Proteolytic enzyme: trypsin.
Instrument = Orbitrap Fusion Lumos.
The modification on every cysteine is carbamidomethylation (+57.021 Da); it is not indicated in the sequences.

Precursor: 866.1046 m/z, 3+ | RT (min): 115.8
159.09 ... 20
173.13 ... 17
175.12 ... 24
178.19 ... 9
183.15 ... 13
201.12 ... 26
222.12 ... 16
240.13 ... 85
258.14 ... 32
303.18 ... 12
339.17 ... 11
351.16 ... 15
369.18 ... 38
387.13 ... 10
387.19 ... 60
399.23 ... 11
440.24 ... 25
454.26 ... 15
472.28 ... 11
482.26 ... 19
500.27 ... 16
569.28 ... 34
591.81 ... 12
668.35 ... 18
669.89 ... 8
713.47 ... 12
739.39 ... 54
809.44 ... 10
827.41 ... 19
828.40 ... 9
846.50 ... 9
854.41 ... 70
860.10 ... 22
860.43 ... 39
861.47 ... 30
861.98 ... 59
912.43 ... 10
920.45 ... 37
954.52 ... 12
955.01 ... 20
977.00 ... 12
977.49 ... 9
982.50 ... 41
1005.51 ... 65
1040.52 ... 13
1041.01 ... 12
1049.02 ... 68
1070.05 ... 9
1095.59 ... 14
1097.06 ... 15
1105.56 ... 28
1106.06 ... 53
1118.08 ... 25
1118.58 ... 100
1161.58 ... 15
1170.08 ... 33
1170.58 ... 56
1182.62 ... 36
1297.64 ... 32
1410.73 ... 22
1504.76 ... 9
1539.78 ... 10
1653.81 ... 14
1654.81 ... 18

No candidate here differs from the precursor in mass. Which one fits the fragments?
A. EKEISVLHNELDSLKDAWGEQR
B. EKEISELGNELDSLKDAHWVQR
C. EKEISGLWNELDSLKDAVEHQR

Answer: C

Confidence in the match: 99%
Ions assigned: imm W at 159.09 | int. IS-CO at 173.13 | y1 at 175.12 | int. IS at 201.12 | b2-H2O at 240.13 | b2 at 258.14 | y2 at 303.18 | b3-H2O at 369.18 | b3 at 387.19 | y3 at 440.24 | a4 at 472.28 | b4-H2O at 482.26 | b4 at 500.27 | y4 at 569.28 | y10^2+ at 591.81 | y5 at 668.35 | y6 at 739.39 | y14^2+ at 827.41 | y7 at 854.41 | prec-H2O^3+ at 860.10 | prec-NH3^3+ at 860.43 | y15^2+ at 920.45 | y16^2+ at 977.00 | y8 at 982.50 | y17^2+ at 1005.51 | y18^2+ at 1049.02 | y9 at 1095.59 | y19-NH3^2+ at 1097.06 | y19^2+ at 1105.56 | y19^2+ isotope at 1106.06 | y20-NH3^2+ at 1161.58 | y20^2+ at 1170.08 | y20^2+ isotope at 1170.58 | y10 at 1182.62 | y11 at 1297.64 | y12 at 1410.73 | y13 at 1539.78 | y14 at 1653.81 | y14 isotope at 1654.81